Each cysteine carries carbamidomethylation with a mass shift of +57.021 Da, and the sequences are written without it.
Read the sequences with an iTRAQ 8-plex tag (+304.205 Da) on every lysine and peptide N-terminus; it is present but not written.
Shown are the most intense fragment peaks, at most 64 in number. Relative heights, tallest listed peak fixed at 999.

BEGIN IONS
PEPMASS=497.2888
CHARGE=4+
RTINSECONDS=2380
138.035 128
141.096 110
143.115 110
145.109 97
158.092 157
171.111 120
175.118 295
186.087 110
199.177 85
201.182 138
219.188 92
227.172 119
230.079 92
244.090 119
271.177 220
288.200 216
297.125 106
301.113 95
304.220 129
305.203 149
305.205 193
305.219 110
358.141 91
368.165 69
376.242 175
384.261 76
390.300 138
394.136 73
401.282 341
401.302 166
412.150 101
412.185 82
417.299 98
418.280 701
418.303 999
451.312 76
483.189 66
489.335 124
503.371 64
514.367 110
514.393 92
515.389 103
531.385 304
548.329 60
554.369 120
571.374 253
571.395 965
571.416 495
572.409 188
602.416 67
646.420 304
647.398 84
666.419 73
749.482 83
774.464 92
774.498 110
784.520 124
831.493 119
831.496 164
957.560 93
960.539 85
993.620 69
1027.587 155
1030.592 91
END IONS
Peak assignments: 175.118 (y1+); 288.200 (y2+); 401.282 (y3+); 514.367 (y4+); 571.395 (y5+); 1027.587 (y10+); 418.303 (b1+); 531.385 (b2+); 646.420 (b3+); 774.464 (b4+); 831.493 (b5+); 1030.592 (b7+); 158.092 (y1-NH3+); 271.177 (y2-NH3+); 384.261 (y3-NH3+); 554.369 (y5-NH3+); 390.300 (a1+); 171.111 (int GL); 186.087 (int QG); 230.079 (int DN); 301.113 (int DQG)
Interpretation: ILDQGQAGDNVGLLLR (0.99)
Mods: only the fixed ones; Chemical formula: C79[13C]7H148N25[15N]O27; Calculated mass: 1985.1212 Da; Cleavages seen: 12 of 15; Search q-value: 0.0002; Order not shown by the fragments: G8-V11

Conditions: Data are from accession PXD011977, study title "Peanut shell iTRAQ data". The sample originates from Arachis hypogaea. Sample conditions: run type: fraction series; material: shell; extract: high-pH reversed-phase peptide fraction; itraq channels: mixed treatment conditions. For digestion, trypsin was used. Spectra were acquired on TripleTOF 5600.